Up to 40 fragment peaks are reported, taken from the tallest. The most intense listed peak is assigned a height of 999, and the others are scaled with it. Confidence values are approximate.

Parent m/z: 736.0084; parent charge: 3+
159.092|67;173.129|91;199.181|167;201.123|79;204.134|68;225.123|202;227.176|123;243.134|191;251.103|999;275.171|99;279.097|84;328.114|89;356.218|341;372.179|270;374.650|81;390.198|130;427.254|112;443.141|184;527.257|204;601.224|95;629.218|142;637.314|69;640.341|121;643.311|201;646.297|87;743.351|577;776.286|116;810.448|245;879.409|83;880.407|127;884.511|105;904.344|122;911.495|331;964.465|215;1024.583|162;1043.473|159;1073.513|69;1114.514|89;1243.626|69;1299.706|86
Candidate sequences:
* DYPDDDWFQLTGLIHDAGK	high
Molecular formula: C100H140N24O33 | Theoretical neutral mass: 2205.0015 Da | Explained intensity: 56% | Cleavages seen: 10 of 18 | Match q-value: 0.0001 | Source protein: Inositol oxygenase (PSYICH_LOCUS14966, A0A9P0D9T4) | Protein positions: 119-137 | Organism: Psylliodes chrysocephalus | Measured neutral mass: 2205.003 Da | Order not fixed by the main ion series: D1-Y2, P3-W7, F8-Q9, G12-L13, G18-K19
Assignments: [(204.134, "y(2)"), (275.171, "y(3)"), (390.198, "y(4)"), (527.257, "y(5)"), (640.341, "y(6)"), (810.448, "y(8)"), (911.495, "y(9)"), (1024.583, "y(10)"), (1299.706, "y(12)"), (964.465, "y(17)²⁺"), (643.311, "y(17)³⁺"), (279.097, "b(2)"), (251.103, "a(2)"), (199.181, "int LI-CO"), (227.176, "int LI"), (328.114, "int PDD"), (443.141, "int PDDD"), (629.218, "int PDDDW"), (776.286, "int PDDDWF"), (159.092, "immonium W")]

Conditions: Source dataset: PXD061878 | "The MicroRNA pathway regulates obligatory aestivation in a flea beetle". Sampled organism(s): Psylliodes chrysocephalus. Recorded for this sample: material: whole body, adult females (pool of 4). Proteins were subjected to digestion with trypsin. Instrument used: Q Exactive. Fragmentation used: HCD.